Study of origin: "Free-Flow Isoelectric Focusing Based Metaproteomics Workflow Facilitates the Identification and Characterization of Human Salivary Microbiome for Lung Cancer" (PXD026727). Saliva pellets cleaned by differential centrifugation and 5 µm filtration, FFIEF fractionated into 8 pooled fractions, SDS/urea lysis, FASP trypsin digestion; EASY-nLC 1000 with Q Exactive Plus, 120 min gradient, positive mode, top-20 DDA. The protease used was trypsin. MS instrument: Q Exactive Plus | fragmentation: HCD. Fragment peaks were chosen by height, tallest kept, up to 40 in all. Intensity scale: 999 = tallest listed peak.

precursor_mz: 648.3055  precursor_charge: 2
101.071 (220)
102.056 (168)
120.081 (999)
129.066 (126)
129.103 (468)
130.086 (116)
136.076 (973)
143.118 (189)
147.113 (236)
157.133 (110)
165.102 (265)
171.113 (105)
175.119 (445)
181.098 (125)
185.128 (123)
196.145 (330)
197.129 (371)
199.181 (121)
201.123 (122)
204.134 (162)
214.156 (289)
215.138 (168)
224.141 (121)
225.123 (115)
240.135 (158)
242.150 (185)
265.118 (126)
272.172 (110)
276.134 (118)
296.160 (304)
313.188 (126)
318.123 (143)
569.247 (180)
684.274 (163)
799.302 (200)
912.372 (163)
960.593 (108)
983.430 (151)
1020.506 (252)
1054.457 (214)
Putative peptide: QLAAIDDSFC(+57.02)R, 99%
PTMs: carbamidomethylation on C10
Error: -0.9 ppm
Precursor neutral mass: 1294.596 Da
Order not fixed by the main ion series: Q1-L2, S8-C10
Assigned peaks: a1+ at 101.071 | imm(F) at 120.081 | int. LA-CO at 157.133 | y1+ at 175.119 | int. LA at 185.128 | a2+ at 214.156 | b2-H2O+ at 224.141 | b2-NH3+ at 225.123 | b2+ at 242.150 | b3-NH3+ at 296.160 | b3+ at 313.188 | y2-NH3+ at 318.123 | y4+ at 569.247 | y5+ at 684.274 | y6+ at 799.302 | y7+ at 912.372 | y8+ at 983.430 | y9+ at 1054.457